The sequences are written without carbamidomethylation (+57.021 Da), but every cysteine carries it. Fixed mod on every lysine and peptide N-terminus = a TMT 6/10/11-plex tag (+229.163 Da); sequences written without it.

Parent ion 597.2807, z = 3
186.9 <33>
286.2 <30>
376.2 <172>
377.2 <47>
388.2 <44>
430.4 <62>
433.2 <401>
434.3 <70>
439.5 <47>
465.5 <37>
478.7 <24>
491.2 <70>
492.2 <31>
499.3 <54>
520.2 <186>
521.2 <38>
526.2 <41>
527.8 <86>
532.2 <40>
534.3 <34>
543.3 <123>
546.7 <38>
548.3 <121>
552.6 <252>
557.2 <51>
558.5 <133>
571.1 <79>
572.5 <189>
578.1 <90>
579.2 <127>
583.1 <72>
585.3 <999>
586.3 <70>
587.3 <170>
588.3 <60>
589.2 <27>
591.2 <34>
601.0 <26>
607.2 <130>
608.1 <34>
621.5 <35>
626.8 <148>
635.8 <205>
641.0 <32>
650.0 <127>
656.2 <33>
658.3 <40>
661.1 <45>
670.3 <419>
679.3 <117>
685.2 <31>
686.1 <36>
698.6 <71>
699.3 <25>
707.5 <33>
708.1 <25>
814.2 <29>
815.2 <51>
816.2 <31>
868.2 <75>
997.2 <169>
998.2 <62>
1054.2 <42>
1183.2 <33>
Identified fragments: 376.2 y1, 377.2 y1 13C, 433.2 y2, 434.3 y2 13C, 478.7 b7-H3PO4^2, 499.3 b6^2, 520.2 y3, 521.2 y3 13C, 527.8 b7^2, 543.3 b8-H3PO4^2, 607.2 y4, 608.1 y4 13C, 626.8 b9-H2O^2, 635.8 b9^2, 670.3 b10-H2O^2, 679.3 b10^2, 868.2 b5, 997.2 b6, 998.2 b6 13C, 1054.2 b7, 1183.2 b8
Hits: {"LNS[Phospho]DEEGESSGK": 0.99}
Modified residues: phosphorylation on S3
Backbone bonds with an ion: 7 of 11
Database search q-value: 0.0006
Source protein: RNA polymerase-associated protein LEO1 (Leo1, Q5XJE5)
Protein positions: 629-640
Precursor neutral mass: 1788.820 Da

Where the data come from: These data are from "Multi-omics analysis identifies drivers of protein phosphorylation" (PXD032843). Source species: Mus musculus. Sample conditions: strain: Collaborative Cross strains (mixed in multiplex); material: liver; treatment: fasted 6 hours; extract: Fe-NTA phosphopeptide enrichment; multiplexed samples: male and female mice of 58 Collaborative Cross strains plus pooled reference. Cleavage enzyme: trypsin. Fragment ions were generated by CID. The fragment scans are low resolution (about ±0.5 m/z).